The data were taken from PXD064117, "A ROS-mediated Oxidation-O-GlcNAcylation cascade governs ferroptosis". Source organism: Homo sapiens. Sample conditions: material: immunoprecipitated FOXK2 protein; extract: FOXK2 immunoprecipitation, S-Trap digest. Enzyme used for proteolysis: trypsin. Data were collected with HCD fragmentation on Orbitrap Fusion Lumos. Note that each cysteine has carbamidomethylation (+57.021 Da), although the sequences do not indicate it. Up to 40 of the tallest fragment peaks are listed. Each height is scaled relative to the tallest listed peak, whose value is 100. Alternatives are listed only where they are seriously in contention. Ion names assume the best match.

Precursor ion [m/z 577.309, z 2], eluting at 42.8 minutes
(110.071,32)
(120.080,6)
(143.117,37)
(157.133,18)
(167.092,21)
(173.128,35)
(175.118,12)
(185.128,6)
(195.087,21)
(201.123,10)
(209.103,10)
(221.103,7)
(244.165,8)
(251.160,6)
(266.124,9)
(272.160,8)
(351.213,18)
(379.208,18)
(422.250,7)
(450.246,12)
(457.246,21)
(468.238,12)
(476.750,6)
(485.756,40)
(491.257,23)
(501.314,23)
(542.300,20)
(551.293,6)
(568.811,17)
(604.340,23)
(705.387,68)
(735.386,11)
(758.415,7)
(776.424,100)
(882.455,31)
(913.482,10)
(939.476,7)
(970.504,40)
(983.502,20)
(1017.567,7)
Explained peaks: nothing assigned
Peptide call: no peptide assigned